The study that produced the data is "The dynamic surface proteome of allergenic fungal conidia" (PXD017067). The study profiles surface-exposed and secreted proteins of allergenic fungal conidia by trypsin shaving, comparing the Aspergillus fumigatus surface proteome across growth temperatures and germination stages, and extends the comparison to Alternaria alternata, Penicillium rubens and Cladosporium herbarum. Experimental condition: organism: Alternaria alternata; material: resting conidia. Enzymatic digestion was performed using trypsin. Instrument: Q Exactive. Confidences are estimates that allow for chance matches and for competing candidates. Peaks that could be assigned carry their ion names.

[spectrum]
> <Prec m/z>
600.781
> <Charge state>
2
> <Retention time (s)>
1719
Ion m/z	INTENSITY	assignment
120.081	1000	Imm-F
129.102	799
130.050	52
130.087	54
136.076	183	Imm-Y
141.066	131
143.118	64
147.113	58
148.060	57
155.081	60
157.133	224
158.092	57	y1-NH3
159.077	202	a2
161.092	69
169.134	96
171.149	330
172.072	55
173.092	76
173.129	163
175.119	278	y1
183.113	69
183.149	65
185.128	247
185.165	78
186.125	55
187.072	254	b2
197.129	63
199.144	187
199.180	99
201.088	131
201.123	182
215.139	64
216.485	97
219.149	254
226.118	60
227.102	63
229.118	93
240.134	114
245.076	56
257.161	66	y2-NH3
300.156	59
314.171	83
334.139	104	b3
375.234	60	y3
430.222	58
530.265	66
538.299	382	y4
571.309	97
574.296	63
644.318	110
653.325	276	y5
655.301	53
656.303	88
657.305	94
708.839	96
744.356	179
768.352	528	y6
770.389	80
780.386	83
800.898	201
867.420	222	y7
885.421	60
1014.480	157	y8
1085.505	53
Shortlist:
1) GEFVDDYTVR [secure]
Matched intensity: 39%